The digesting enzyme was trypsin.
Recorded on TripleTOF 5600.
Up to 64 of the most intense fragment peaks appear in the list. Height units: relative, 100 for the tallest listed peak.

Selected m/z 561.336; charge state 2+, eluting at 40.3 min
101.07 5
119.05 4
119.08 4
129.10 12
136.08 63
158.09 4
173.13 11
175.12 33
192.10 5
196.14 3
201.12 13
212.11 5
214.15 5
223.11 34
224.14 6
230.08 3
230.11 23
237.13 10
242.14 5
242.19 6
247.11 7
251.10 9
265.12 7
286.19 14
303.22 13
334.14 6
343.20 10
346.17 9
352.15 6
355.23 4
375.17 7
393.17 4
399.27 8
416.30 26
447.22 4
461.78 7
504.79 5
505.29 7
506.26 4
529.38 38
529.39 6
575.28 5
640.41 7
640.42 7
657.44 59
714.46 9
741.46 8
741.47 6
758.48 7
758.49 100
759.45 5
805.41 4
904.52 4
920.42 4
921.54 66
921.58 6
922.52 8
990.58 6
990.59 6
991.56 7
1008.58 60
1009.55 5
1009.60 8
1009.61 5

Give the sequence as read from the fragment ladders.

The 2+ precursor ion, m/z 561.336, has neutral mass 1120.657 Da.

From a start of water plus a proton (19.018), the y ions read from the C-terminal end:
y1 175.12: +156.10 = R
y2 303.22: +128.10 = K
y3 416.30: +113.08 = L/I
y4 529.38: +113.08 = L/I
y5 657.44: +128.06 = Q
y6 758.49: +101.05 = T
y7 921.54: +163.05 = Y
y8 1008.58: +87.04 = S
Gap between the last y ion and the whole peptide (MH+): 113.08 = L/I

LSYTQLLKR matches; calculated mass 1120.660 Da. These steps cannot tell L from I.

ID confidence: very strong
Fragment assignments: 136.08 -> immonium Y; 173.13 -> a2; 175.12 -> y1; 201.12 -> b2; 223.11 -> internal-SY-CO; 230.11 -> internal-TQ; 247.11 -> internal-YT-H2O; 251.10 -> internal-SY; 265.12 -> internal-YT; 286.19 -> y2-NH3; 303.22 -> y2; 334.14 -> internal-SYT-H2O; 343.20 -> internal-TQL; 346.17 -> b3-H2O; 352.15 -> internal-SYT; 375.17 -> internal-YTQ-H2O; 393.17 -> internal-YTQ; 399.27 -> y3-NH3; 416.30 -> y3; 447.22 -> b4-H2O; 504.79 -> y8^2+; 506.26 -> internal-YTQL; 529.38 -> y4; 575.28 -> b5-H2O; 657.44 -> y5; 741.46 -> y6-NH3; 758.49 -> y6; 904.52 -> y7-NH3; 921.54 -> y7; 991.56 -> y8-NH3; 1008.58 -> y8